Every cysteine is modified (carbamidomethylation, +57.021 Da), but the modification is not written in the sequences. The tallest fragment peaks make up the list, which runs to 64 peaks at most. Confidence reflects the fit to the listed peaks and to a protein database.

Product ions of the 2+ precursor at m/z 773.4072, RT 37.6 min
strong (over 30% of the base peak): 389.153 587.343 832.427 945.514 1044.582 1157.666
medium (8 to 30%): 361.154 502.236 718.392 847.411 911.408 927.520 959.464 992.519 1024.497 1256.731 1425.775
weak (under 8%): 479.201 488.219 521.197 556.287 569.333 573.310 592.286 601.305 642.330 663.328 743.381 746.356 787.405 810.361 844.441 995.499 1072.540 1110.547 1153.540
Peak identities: no assignments
What it could be: no peptide assigned
Neutral mass: 1544.800 Da

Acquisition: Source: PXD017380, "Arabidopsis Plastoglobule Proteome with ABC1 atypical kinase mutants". The sample was sourced from Arabidopsis thaliana. Conditions of this sample: strain: Col-0; time: 2.5 weeks growth; medium: soil, 16 hour photoperiod. Cleavage enzyme: trypsin. The measurements were made on Q Exactive.